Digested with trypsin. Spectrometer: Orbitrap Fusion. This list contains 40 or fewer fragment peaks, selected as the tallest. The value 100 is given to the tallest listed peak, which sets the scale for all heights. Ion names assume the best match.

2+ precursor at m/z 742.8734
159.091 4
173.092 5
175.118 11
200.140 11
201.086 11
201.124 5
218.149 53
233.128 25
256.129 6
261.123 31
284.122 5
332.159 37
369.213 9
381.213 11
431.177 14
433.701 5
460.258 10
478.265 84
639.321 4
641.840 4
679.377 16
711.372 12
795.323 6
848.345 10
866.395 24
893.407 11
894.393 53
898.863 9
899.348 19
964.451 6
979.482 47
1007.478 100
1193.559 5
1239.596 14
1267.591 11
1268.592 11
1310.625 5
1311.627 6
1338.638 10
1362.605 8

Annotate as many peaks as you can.
218.149,y2 +AK
381.213,y3 +Y
478.265,y4 +P
641.840,y11 2+
795.323,b7
894.393,b8 +V
1007.478,b9 +I
1267.591,b11 +PY
1338.638,b12 +A
200.140,y2-H2O
201.124,y2-NH3
460.258,y4-H2O
866.395,a8
979.482,a9
1239.596,a11
1310.625,a12
233.128,internal PY-CO
261.123,internal PY
332.159,internal PYA
1268.592,b11 isotope
1311.627,a12 isotope

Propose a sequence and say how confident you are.
SDRYESGVIPYAK
Probability correct: 99%
Lower-ranked matches: none found

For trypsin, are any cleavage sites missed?
1 left uncut: after R3.

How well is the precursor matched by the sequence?
Against the calculated m/z of 742.8726, the error is +1.0 ppm.